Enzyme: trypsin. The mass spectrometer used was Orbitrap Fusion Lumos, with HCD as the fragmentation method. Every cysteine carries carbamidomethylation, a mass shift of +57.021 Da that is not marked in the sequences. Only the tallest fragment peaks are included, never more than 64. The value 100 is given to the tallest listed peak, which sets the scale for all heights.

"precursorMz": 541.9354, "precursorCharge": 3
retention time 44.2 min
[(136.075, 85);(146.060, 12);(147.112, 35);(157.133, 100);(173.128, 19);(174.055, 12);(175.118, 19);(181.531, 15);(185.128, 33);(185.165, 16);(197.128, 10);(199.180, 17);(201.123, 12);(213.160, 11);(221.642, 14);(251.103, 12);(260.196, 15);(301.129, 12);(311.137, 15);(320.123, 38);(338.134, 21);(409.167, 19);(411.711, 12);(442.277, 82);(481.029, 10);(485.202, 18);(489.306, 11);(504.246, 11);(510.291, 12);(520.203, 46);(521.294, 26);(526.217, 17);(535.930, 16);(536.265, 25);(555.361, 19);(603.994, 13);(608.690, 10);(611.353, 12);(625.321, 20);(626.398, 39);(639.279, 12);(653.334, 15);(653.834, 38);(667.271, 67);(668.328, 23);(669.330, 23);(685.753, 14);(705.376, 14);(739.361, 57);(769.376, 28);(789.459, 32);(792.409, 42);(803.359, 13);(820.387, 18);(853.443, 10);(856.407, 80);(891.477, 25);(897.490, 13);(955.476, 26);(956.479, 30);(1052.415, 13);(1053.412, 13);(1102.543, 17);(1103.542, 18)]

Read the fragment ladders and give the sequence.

Precursor m/z 541.9354, charge 3+, neutral mass 1622.784 Da.

y series, read from the C-terminus, beginning at water plus a proton (19.018):
y1 147.112: +128.094 = K
y2 260.196: +113.084 = L/I
y? 521.294: +261.098 = a gap consistent with C(+57.02) + T, or F + N, or M(+15.99) + N
y? 668.328: +147.034 = M(+15.99)
y? 769.376: +101.048 = T
y? 856.407: +87.031 = S
y? 955.476: +99.069 = V
y? 1102.543: +147.067 = F
Interval from the last y ion to the full peptide (MH+): 521.25 = a gap, not read here

Beginning at a proton (1.007), read the b ions from the N-terminus:
b2 185.128: +184.121 = a gap consistent with A + L/I
b? 669.330: +484.202 = a gap, not read here
b? 956.479: +287.149 = a gap consistent with M + R

From b 185.128, y 1102.543 and the neutral mass: 337.13 = a gap, not read here

That gives {184.121}{337.13}FVSTM(+15.99){261.098}LK; these steps do not settle the rest. Mass does not tell L from I, so L stands for either.

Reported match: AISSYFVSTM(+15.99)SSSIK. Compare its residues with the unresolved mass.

AI weighs 184.121, for the gap of 184.121.
SSY weighs 337.127, for the gap of 337.13.
SSS weighs 261.096, for the gap of 261.098.
Total: 1622.786 Da calculated, 1622.784 Da from the precursor.

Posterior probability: 99%
Annotated peaks:
- 136.075: imm. Y
- 147.112: y1+
- 157.133: a2+
- 185.128: b2+
- 260.196: y2+
- 320.123: internal-SSY-H2O
- 338.134: internal-SSY
- 485.202: internal-SSYF
- 504.246: b5-H2O+
- 521.294: y5+
- 535.930: p-H2O+++
- 536.265: p-NH3+++
- 668.328: y6+
- 669.330: b6+
- 705.376: y7-CH4SO+
- 769.376: y7+
- 792.409: y8-CH4SO+
- 856.407: y8+
- 891.477: y9-CH4SO+
- 955.476: y9+
- 956.479: b9+
- 1102.543: y10+
- 1103.542: y10+ M+1